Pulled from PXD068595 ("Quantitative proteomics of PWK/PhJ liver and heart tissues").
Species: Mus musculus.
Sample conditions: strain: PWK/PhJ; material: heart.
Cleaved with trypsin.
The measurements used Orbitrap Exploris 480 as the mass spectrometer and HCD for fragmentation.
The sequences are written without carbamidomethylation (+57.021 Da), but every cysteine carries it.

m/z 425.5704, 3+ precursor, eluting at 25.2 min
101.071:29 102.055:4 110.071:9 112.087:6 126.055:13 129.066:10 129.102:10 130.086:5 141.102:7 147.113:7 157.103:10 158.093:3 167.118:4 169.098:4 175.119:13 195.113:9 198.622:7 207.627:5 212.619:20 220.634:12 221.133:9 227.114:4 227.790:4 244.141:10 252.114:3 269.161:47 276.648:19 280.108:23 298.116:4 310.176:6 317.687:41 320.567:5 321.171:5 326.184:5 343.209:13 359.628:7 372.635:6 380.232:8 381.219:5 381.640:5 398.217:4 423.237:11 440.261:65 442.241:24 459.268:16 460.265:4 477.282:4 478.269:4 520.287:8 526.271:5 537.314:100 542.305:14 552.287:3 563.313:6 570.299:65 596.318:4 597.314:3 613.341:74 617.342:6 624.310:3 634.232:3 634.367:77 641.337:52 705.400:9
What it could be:
1. RSPTQAPPPPAR, probability 99%
Mods: none; Molecular formula: C55H91N19O16; Intensity explained: 78%; Bond coverage: 8 of 11; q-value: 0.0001; Protein: Sorbin and SH3 domain containing 2 (Sorbs2, D3Z0N2); Measured neutral mass: 1273.689 Da; Order not shown by the fragments: R1-S2, P3-T4, P10-A11
Interpreted peaks: 101.071 imm. Q, 112.087 imm. R-NH3, 141.102 AP-CO internal, 158.093 y1-NH3, 167.118 PP-CO internal, 169.098 AP internal, 175.119 y1, 195.113 PP internal, 212.619 b4-H2O++, 220.634 y4++, 227.114 b2-NH3, 244.141 b2, 269.161 y5++, 276.648 b5-H2O++, 317.687 y6++, 321.171 b6++, 326.184 y3-NH3, 343.209 y3, 423.237 y4-NH3, 440.261 y4, 442.241 b4, 520.287 y5-NH3, 537.314 y5, 542.305 a5, 552.287 b5-H2O, 570.299 b5, 613.341 a6, 617.342 y6-NH3, 624.310 b6-NH3, 634.367 y6, 641.337 b6, 705.400 y7